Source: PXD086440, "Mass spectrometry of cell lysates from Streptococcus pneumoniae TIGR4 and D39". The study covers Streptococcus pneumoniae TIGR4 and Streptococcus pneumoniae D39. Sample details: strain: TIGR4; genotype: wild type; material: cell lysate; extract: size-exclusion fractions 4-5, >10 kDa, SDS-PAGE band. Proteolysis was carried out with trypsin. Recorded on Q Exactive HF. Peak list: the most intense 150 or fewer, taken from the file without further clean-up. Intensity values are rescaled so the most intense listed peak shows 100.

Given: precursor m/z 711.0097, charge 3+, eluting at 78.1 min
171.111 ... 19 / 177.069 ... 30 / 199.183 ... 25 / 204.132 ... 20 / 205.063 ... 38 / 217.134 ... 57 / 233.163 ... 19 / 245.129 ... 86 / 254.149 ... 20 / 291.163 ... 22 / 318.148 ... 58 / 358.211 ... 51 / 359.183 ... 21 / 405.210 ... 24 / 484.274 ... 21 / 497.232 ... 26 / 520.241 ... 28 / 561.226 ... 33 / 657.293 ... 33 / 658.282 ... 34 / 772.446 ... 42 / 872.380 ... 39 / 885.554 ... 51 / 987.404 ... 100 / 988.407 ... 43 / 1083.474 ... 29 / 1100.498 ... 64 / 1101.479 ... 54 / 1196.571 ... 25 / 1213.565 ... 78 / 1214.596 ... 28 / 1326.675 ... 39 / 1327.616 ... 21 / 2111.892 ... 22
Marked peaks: y2 = 204.132; y3 = 291.163; y4 = 405.210; y5 = 520.241; y6 = 657.293; y8 = 872.380; y9 = 987.404; y10 = 1100.498; y11 = 1213.565; y12 = 1326.675; b2 = 205.063; b3 = 318.148; b5 = 561.226; b6 = 658.282; y10-NH3 = 1083.474; y11-NH3 = 1196.571; b3-CH4SO = 254.149; b5-CH4SO = 497.232; a2 = 177.069; int. GL = 171.111; int. PF-CO = 217.134; int. PF = 245.129; int. PFI = 358.211; y9 isotope = 988.407
Candidates:
- M[Oxidation]GLENPFIIIDTNHDNSGK | 0.50
- M[Oxidation]GLENPFILIDTNHDNSGK | 0.50
Mass alone cannot separate the I and L versions.